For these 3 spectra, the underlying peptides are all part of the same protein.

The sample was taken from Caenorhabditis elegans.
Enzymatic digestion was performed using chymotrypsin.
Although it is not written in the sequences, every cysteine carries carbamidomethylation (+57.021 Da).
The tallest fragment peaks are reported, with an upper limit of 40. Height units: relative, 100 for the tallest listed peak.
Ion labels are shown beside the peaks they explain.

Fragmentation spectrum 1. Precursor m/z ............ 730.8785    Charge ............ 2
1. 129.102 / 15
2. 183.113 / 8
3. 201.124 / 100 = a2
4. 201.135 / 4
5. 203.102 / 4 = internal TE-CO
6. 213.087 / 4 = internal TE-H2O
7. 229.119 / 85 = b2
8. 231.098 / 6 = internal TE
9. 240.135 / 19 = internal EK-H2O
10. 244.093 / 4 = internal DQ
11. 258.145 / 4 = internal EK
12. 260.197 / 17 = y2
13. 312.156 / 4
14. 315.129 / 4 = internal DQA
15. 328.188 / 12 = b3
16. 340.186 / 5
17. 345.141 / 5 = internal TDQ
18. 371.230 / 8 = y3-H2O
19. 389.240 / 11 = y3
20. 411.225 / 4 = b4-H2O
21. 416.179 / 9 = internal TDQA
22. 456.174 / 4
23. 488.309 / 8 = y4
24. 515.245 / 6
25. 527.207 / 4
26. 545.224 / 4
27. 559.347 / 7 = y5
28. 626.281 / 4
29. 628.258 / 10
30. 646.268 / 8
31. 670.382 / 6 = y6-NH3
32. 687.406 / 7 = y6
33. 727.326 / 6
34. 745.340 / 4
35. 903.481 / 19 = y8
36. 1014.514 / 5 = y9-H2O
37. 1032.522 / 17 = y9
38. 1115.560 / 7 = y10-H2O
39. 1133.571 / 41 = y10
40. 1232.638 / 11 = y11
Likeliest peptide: DLVTETDQAVEKL (99%)

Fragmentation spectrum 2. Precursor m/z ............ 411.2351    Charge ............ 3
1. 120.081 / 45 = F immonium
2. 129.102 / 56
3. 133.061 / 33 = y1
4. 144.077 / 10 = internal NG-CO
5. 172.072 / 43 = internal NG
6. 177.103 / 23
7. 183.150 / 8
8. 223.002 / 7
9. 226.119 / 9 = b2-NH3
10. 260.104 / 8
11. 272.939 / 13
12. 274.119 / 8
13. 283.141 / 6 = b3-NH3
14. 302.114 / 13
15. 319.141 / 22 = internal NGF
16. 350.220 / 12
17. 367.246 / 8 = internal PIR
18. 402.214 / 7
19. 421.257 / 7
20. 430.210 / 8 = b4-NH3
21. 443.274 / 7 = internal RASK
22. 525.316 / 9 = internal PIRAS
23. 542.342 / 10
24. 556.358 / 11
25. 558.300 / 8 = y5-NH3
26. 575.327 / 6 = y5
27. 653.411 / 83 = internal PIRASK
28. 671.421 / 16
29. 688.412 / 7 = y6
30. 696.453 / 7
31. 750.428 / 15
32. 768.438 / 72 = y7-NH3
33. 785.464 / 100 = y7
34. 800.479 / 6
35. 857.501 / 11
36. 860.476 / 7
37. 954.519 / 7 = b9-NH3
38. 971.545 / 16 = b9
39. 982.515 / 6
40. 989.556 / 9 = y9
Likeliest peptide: KNGFPIRASKN (99%)

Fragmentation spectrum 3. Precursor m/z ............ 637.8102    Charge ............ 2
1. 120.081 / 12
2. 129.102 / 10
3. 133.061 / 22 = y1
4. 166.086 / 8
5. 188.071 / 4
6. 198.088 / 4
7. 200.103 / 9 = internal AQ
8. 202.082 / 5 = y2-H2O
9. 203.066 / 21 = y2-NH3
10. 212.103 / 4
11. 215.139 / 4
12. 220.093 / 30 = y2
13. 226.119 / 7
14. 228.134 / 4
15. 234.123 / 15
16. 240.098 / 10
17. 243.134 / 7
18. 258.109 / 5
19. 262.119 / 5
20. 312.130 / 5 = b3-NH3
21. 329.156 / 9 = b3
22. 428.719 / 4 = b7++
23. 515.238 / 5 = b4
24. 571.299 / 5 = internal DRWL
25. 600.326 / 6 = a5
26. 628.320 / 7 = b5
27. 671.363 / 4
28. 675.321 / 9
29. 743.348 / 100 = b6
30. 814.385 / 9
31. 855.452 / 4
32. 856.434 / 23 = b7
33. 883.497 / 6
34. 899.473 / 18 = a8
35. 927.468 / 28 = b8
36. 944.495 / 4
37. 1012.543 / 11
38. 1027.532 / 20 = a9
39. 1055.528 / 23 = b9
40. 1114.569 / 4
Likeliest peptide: GDRWLDIAQSN (99%)

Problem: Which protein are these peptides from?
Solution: Inositol monophosphatase ttx-7 (ttx-7, Q19420).

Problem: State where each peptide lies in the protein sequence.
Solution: DLVTETDQAVEKL (47-59), KNGFPIRASKN (147-157), GDRWLDIAQSN (178-188).

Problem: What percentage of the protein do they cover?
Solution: Sequence coverage: 35/285 residues, 12%.